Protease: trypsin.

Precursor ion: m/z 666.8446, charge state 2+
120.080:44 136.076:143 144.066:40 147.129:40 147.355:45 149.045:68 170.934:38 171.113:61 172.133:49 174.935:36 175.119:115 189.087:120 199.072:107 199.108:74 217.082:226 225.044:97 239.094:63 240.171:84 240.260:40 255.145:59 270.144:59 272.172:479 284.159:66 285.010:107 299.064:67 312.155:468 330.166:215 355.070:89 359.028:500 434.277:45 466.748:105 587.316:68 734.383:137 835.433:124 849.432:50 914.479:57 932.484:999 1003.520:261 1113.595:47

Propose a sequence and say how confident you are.
DTIAPTFSVEPR (confident)

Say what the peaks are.
175.119 [y_1], 272.172 [y_2], 587.316 [y_5], 734.383 [y_6], 835.433 [y_7], 466.748 [y_8^2], 1003.520 [y_9], 217.082 [b_2], 330.166 [b_3], 255.145 [y_2-NH3], 199.072 [b_2-H2O], 312.155 [b_3-H2O], 189.087 [a_2], 171.113 [int. PT-CO], 199.108 [int. PT], 270.144 [int. APT], 120.080 [immonium F]

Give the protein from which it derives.
Cadherin domain-containing protein (PTSG_08193, F2UI97, Salpingoeca rosetta), residues 3458 to 3469.

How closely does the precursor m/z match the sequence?
Error in ppm: +1.9 (calculated m/z 666.8433).

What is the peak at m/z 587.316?
m/z 587.316 corresponds to y_5, i.e. the last 5 residues (SVEPR), charge 1+.

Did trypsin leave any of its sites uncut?
No, none.